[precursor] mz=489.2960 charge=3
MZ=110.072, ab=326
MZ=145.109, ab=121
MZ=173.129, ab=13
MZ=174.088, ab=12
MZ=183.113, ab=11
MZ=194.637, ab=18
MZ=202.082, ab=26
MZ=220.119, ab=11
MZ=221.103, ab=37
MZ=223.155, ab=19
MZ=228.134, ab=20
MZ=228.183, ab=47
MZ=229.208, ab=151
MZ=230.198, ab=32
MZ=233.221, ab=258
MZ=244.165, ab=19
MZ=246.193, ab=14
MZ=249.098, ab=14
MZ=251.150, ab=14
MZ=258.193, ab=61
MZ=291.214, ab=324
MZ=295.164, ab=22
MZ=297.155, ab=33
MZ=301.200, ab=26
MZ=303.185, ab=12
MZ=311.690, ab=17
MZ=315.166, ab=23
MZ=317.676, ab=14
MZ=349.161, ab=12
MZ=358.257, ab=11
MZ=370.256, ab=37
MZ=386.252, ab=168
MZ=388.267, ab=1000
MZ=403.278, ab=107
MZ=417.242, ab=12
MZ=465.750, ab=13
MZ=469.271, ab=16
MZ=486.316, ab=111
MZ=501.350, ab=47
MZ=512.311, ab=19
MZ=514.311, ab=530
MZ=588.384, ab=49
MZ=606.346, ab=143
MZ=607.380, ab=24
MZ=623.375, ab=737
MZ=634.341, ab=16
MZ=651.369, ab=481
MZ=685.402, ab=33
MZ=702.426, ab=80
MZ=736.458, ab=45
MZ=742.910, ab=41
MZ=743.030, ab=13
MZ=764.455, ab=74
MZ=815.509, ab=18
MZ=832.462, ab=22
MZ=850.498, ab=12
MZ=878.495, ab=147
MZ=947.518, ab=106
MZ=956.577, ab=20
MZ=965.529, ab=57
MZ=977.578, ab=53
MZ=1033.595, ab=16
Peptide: (itraq4)-LQQHLNSLPK(itraq4) - secure
Chemical formula: C60[13C]6H112N18[15N]2O17
Monoisotopic mass: 1464.8656 Da
Mass error: +0.4 ppm
Cleavages seen: 9 of 9
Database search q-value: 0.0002
Observed mass: 1464.866 Da
Order taken from the database: none
Peak labels:
m/z 291.214: y_1
m/z 388.267: y_2
m/z 194.637: y_2²⁺
m/z 501.350: y_3
m/z 588.384: y_4
m/z 702.426: y_5
m/z 815.509: y_6
m/z 258.193: b_1
m/z 386.252: b_2
m/z 514.311: b_3
m/z 651.369: b_4
m/z 764.455: b_5
m/z 878.495: b_6
m/z 965.529: b_7
m/z 370.256: y_2-H2O
m/z 685.402: y_5-NH3
m/z 634.341: b_4-NH3
m/z 317.676: b_4-NH3²⁺
m/z 947.518: b_7-H2O
m/z 230.198: a_1
m/z 358.257: a_2
m/z 486.316: a_3
m/z 623.375: a_4
m/z 736.458: a_5
m/z 850.498: a_6
m/z 174.088: internal NS-CO
m/z 202.082: internal NS
m/z 223.155: internal HL-CO
m/z 228.134: internal LN
m/z 251.150: internal HL
m/z 297.155: internal LNS-H2O
m/z 315.166: internal LNS
m/z 110.072: immonium H
m/z 145.109: tag ion

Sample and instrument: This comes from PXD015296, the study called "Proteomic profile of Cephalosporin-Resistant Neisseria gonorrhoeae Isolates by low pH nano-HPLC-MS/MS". The sample material stems from Neisseria gonorrhoeae. Cells grown 20 h on GC agar, lysed in urea/SDS with sonication, reduced, alkylated, acetone-precipitated, trypsin-digested, iTRAQ 4plex labelled and pooled; high-pH RP fractionation into 12 fractions; nano-LC C18 on Q Exactive. Conditions of this sample: material: cells; medium: GC agar; time: 20 h growth; extract: whole-cell lysate, tryptic peptides; itraq channels: reference strain ATCC 49226 (114) and three cephalosporin-resistant clinical isolates (115, 116, 117). Digestion was done with trypsin. Instrument | Q Exactive.